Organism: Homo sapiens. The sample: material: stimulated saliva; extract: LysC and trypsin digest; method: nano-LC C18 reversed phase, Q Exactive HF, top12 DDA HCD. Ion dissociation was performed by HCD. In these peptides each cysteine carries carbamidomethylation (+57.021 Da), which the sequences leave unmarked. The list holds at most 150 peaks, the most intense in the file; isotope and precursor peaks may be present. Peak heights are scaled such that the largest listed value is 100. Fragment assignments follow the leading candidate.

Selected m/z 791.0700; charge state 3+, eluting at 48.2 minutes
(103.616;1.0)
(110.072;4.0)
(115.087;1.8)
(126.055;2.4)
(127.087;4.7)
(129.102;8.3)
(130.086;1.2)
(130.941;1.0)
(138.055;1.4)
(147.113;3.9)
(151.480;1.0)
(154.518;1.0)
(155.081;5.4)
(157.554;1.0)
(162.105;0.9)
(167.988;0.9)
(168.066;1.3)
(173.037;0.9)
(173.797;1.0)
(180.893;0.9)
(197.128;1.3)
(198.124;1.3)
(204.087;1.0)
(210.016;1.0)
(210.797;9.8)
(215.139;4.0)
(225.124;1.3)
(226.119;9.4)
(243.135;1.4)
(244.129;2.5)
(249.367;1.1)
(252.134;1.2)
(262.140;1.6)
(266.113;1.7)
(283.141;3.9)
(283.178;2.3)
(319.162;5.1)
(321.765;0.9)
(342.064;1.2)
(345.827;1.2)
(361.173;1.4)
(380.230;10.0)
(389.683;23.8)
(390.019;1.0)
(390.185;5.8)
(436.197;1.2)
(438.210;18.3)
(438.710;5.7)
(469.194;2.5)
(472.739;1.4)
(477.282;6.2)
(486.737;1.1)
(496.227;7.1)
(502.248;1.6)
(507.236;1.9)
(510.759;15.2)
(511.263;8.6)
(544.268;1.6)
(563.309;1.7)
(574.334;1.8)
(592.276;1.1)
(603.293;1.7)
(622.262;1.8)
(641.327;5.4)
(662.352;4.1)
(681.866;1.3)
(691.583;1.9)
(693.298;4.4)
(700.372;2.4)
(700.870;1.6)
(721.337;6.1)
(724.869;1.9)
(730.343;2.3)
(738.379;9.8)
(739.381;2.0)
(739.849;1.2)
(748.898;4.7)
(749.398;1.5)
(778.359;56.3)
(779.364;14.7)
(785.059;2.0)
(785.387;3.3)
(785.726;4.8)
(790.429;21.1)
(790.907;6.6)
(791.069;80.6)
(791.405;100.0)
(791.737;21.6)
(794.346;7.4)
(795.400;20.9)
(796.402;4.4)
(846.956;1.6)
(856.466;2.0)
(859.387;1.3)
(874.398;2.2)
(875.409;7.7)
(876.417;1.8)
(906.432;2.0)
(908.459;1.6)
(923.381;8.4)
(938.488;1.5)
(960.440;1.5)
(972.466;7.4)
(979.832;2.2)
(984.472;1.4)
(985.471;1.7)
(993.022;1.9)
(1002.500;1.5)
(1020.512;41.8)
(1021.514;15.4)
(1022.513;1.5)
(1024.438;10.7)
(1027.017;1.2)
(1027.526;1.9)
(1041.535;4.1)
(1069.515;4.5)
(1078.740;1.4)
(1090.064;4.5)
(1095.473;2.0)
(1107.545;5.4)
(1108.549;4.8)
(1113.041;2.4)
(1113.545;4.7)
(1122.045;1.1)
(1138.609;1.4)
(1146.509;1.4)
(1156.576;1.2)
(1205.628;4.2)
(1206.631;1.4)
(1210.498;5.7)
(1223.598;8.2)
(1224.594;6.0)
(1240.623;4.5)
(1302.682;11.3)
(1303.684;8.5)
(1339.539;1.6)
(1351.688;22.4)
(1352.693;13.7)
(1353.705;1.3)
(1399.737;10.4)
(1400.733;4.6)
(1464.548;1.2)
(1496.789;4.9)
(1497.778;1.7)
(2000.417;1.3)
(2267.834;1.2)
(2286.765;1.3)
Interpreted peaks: 127.087 is int GP-CO, 129.102 is y1-H2O, 130.086 is y1-NH3, 147.113 is y1, 155.081 is int GP, 198.124 is int PQ-CO, 226.119 is int PQ, 244.129 is y2-H2O, 252.134 is int GPP, 262.140 is y2, 283.141 is int PQG, 283.178 is int PGK, 319.162 is y3, 361.173 is b7++, 380.230 is int PPGK, 389.683 is b8++, 390.185 is b8++ M+1, 438.210 is b9++, 438.710 is b9++ M+1, 477.282 is int PPPGK, 486.737 is b10++, 496.227 is b5, 502.248 is y10-NH3++, 510.759 is y10++, 511.263 is y10++ M+1, 544.268 is y5, 574.334 is int PPPPGK, 592.276 is int PPPQGD, 603.293 is b13-H2O++, 641.327 is y6, 700.372 is y14++, 700.870 is y14++ M+1, 721.337 is b7, 724.869 is b15++, 738.379 is y7, 739.381 is y7 M+1, 748.898 is y15++, 749.398 is y15++ M+1, 778.359 is b8, 779.364 is b8 M+1, 785.059 is prec-H2O+++, 785.387 is prec-NH3+++, 785.726 is prec-NH3+++ M+1, 791.069 is prec+++, 791.405 is prec+++ M+1, 791.737 is prec+++ M+2, 795.400 is y8, 796.402 is y8 M+1, 875.409 is b9, 876.417 is b9 M+1, 906.432 is y9-NH3, 938.488 is y19++, 972.466 is b10, 1002.500 is y10-H2O, 1020.512 is y10, 1021.514 is y10 M+1, 1022.513 is y10 M+2, 1027.017 is b21++, 1027.526 is b21++ M+1, 1069.515 is b11, 1113.041 is b23++, 1113.545 is b23++ M+1, 1205.628 is y12, 1206.631 is y12 M+1, 1223.598 is b13, 1224.594 is b13 M+1, 1302.682 is y13, 1303.684 is y13 M+1, 1351.688 is b14, 1352.693 is b14 M+1, 1353.705 is b14 M+2, 1399.737 is y14, 1400.733 is y14 M+1, 1496.789 is y15
Ranking: {"(pyro)-QGGNRPQGPPPPGKPQGPPPQGDK": "secure, 99%"}
Mods: cyclisation to pyroglutamate on the N-terminus | Chemical formula: C103H159N33O32 | Calculated monoisotopic mass: 2370.1829 Da | Share of listed intensity explained: 79% | Cleavages seen: 17 of 23 | Protein match: Basic salivary proline-rich protein 1 (PRB1, P04280) | Location: 246-269 | Taxon: Homo sapiens | Neutral mass: 2370.188 Da